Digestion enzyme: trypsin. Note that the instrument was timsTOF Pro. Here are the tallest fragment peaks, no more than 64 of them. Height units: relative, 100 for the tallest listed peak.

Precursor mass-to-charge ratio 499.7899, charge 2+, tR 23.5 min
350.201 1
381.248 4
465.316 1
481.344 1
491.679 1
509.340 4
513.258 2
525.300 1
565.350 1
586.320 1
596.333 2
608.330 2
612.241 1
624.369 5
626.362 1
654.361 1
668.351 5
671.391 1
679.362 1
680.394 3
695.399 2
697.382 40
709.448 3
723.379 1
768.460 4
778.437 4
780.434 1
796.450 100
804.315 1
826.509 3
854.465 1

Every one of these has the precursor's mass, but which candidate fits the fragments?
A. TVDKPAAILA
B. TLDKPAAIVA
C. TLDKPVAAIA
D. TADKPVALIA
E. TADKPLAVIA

E

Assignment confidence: 0.90
Peak labels: 826.509 is y8+ | 513.258 is b5+ | 626.362 is b6+ | 697.382 is b7+ | 796.450 is b8+ | 608.330 is b6-H2O+ | 679.362 is b7-H2O+ | 778.437 is b8-H2O+ | 768.460 is a8+ | 381.248 is int(PLAV)